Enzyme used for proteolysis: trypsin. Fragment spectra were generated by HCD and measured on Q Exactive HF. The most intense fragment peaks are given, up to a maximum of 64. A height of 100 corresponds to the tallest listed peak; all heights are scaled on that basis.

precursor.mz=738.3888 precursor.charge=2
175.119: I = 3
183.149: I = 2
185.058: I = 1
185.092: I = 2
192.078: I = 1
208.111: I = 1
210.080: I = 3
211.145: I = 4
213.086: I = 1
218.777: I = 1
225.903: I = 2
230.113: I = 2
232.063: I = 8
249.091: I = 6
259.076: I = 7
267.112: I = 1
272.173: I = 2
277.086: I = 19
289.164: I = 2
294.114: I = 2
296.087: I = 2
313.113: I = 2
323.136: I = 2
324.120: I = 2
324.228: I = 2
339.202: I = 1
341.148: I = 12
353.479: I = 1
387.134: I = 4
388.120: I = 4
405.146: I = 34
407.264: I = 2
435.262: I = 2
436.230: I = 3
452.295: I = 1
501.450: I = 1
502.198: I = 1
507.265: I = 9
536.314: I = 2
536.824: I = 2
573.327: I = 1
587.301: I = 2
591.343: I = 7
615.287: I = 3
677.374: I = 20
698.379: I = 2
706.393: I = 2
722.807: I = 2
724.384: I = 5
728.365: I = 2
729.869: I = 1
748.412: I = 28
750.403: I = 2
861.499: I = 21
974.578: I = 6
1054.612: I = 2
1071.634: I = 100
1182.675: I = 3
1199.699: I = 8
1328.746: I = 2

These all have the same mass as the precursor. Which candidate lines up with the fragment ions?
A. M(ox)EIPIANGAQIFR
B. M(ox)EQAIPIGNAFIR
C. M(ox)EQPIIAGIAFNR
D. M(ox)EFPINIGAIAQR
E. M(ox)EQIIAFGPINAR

Option: C; peptide: M(ox)EQPIIAGIAFNR. Matches among the b and y ions: 4 for A, 8 for B, 17 for C, 4 for D and 7 for E.

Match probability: 99%
What each peak is: 175.119: y1 +R, 289.164: y2 +N, 436.230: y3 +F, 507.265: y4 +A, 677.374: y6 +GI, 748.412: y7 +A, 861.499: y8 +I, 974.578: y9 +I, 1071.634: y10 +P, 536.314: y10^2, 1199.699: y11 +Q, 1328.746: y12 +E, 277.086: b2 +M(ox)E, 405.146: b3 +Q, 502.198: b4 +P, 615.287: b5 +I, 728.365: b6 +I, 1054.612: y10-17, 1182.675: y11-17, 213.086: b2-64, 259.076: b2-18, 341.148: b3-64, 387.134: b3-18, 388.120: b3-17, 249.091: a2, 706.393: precursor-64^2, 729.869: precursor-17^2, 183.149: PI-28 internal, 211.145: PI internal, 324.228: PII internal, 339.202: QPI internal